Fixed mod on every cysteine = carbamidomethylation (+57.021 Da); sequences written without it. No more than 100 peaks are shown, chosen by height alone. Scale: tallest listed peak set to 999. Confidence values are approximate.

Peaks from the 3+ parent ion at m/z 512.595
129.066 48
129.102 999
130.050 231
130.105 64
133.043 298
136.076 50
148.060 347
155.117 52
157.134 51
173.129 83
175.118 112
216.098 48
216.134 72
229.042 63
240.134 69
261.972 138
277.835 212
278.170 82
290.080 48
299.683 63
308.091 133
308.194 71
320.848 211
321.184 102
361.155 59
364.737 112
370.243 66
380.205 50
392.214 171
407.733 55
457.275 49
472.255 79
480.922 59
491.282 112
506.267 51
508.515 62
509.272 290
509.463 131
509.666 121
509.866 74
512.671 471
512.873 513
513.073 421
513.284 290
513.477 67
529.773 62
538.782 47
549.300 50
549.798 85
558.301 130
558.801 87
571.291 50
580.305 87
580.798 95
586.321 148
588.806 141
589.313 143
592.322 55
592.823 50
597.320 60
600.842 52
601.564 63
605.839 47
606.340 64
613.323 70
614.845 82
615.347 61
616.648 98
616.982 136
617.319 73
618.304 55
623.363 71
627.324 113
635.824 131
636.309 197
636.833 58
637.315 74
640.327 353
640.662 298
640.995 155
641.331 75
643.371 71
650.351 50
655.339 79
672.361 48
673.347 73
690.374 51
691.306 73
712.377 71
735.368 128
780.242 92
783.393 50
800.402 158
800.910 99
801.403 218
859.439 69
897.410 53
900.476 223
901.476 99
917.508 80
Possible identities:
  KQLSESQVKSLCE: secure
Backbone bonds with an ion: 9 of 12
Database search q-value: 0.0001
Species: Homo sapiens
Neutral mass: 1534.763 Da
Order not fixed by the main ion series: K1-L3, K9-S10
What each peak is: 130.050: y1-H2O | 133.043: immonium C(cam) | 148.060: y1 | 240.134: b2-NH3 | 290.080: y2-H2O | 308.091: y2 | 361.155: internal SLC | 370.243: b3 | 457.275: b4 | 506.267: b9-NH3++ | 549.300: b10-H2O++ | 549.798: b10-NH3++ | 558.301: b10++ | 558.801: b10++ isotope | 586.321: b5 | 605.839: b11-H2O++ | 606.340: b11-NH3++ | 614.845: b11++ | 615.347: b11++ isotope | 636.309: y5 | 637.315: y5 isotope | 655.339: b6-H2O | 673.347: b6 | 735.368: y6 | 783.393: b7-H2O | 801.403: b7 | 900.476: b8 | 901.476: b8 isotope

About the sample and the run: Sample species: Homo sapiens. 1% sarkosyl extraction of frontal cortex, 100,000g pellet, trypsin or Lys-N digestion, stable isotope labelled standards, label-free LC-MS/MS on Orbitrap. Sample details: material: frontal cortex; clinical group: Alzheimer's disease. The proteins underwent Lys-N digestion. Instrument: Orbitrap Eclipse; fragmentation: HCD.